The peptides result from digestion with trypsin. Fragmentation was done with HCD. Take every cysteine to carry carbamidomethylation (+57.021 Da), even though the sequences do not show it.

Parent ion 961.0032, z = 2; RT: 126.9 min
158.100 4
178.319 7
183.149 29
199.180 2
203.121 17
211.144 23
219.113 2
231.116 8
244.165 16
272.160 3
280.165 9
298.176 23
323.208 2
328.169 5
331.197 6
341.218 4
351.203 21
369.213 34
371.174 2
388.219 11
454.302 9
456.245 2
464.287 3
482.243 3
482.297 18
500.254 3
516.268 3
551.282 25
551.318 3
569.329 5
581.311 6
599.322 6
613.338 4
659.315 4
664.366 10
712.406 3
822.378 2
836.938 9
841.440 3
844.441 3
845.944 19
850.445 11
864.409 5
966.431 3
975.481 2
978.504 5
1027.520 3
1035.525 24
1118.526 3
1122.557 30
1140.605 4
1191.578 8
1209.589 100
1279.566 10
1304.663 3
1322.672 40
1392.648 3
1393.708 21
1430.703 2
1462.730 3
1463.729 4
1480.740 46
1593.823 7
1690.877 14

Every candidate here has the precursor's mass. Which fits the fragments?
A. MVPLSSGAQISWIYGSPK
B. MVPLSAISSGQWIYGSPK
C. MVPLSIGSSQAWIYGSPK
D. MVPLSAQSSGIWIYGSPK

Answer: B

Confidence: 99%
Peaks accounted for:
m/z 183.149: int(PL-CO)
m/z 203.121: a2
m/z 211.144: int(PL)
m/z 231.116: b2
m/z 244.165: y2
m/z 272.160: int(LSA)
m/z 280.165: int(PLS-H2O)
m/z 298.176: int(PLS)
m/z 328.169: b3
m/z 331.197: y3
m/z 369.213: int(PLSA)
m/z 388.219: y4
m/z 482.297: int(PLSAI)
m/z 551.282: y5
m/z 569.329: int(PLSAIS)
m/z 581.311: b6-H2O
m/z 599.322: b6
m/z 664.366: y6
m/z 712.406: b7
m/z 836.938: y16-H2O(2+)
m/z 845.944: y16(2+)
m/z 850.445: y7
m/z 978.504: y8
m/z 1035.525: y9
m/z 1122.557: y10
m/z 1191.578: y11-H2O
m/z 1209.589: y11
m/z 1304.663: y12-H2O
m/z 1322.672: y12
m/z 1393.708: y13
m/z 1462.730: y14-H2O
m/z 1463.729: y14-H2O iso1
m/z 1480.740: y14
m/z 1593.823: y15
m/z 1690.877: y16